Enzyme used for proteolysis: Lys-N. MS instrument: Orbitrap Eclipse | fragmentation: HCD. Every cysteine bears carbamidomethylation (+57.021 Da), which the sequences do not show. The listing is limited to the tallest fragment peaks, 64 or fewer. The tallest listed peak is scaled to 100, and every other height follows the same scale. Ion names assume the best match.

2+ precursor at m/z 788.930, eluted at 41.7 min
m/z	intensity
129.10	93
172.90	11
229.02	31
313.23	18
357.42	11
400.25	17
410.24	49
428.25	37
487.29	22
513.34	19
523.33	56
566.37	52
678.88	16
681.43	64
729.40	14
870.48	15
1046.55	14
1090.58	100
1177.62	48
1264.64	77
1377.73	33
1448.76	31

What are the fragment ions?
{"1090.58": "y10", "1177.62": "y11 +S", "1264.64": "y12 +S", "1377.73": "y13 +I", "1448.76": "y14 +A", "313.23": "b3 +KAI", "400.25": "b4 +S", "487.29": "b5 +S", "678.88": "b13^2", "729.40": "b14^2 +T"}

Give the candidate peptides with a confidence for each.
- KAISSPTVSRLTDTT - very high, 99%

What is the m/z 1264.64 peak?
That peak, m/z 1264.64, is y12: the last 12 residues (SSPTVSRLTDTT), charge 1+.